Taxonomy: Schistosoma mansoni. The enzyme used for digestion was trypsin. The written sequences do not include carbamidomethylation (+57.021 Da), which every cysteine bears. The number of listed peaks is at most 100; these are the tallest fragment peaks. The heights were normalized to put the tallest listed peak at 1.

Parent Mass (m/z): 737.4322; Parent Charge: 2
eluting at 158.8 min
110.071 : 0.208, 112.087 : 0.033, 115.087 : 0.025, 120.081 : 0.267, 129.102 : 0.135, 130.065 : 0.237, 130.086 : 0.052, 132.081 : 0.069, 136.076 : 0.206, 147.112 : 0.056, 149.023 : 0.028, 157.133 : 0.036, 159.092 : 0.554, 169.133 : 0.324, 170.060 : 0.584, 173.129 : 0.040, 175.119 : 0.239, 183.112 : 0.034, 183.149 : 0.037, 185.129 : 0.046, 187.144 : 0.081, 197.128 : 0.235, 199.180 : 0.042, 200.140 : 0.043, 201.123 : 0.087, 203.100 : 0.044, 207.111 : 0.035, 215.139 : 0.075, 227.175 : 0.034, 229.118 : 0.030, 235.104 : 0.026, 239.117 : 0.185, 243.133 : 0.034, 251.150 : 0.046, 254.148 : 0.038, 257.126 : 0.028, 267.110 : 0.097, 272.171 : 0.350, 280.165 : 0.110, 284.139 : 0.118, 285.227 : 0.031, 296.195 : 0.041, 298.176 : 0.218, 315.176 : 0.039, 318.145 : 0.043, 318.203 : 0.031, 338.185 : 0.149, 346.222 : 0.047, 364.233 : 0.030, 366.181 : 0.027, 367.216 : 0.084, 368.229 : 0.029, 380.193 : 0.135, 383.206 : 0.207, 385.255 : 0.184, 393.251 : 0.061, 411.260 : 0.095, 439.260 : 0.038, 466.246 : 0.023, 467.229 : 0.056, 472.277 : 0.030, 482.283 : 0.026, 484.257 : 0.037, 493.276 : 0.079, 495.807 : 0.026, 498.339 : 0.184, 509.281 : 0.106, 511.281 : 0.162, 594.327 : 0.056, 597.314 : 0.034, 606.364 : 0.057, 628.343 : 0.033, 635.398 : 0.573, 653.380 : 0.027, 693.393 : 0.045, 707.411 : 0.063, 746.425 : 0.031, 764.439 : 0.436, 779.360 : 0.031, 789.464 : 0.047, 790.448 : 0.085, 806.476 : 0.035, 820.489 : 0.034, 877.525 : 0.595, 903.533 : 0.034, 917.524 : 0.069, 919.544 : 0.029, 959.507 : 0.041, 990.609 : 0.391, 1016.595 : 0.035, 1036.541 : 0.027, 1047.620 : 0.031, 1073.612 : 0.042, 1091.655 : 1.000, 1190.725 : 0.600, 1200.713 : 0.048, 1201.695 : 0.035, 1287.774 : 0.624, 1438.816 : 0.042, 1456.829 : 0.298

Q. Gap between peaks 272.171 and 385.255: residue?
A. The spacing of 113.084 matches leucine or isoleucine (L/I), whose residue mass is 113.084.

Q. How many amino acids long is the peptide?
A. Residues: 12.

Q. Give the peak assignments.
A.
1091.655 → y9
1287.774 → y11
1190.725 → y10
877.525 → y7
635.398 → y5
159.092 → Imm-W
764.439 → y6
990.609 → y8
272.171 → y2
169.133 → PV-CO internal
175.119 → y1
197.128 → PV internal
298.176 → PVT internal
110.071 → Imm-H
383.206 → b3
385.255 → y3
498.339 → y4
380.193 → LEH internal
284.139 → b2
280.165 → PVT-H2O internal
267.110 → EH internal
411.260 → PVTL internal
201.123 → VT internal
187.144 → TL-CO internal
493.276 → LLEH internal
215.139 → TL internal
251.150 → HI internal
199.180 → LL-CO internal
173.129 → VT-CO internal
484.257 → b4
227.175 → LL internal
183.112 → VT-H2O internal
243.133 → LE internal
112.087 → Imm-R-NH3
746.425 → y6-H2O
364.233 → HIL internal
368.229 → y3-NH3
495.807 → y8^2+
466.246 → b4-H2O

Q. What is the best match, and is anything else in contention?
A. WPVTLLEHILPR [0.99]

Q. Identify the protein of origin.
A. Alpha-1,4 glucan phosphorylase (A0A3Q0KNL7), residues 381 to 392.

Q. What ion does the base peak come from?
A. Ion: y9. m/z: 1091.655. Corresponds to the last 9 residues (TLLEHILPR), charge 1+.

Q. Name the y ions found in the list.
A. y1, y2, y3, y4, y5, y6, y7, y8, y9, y10 and y11.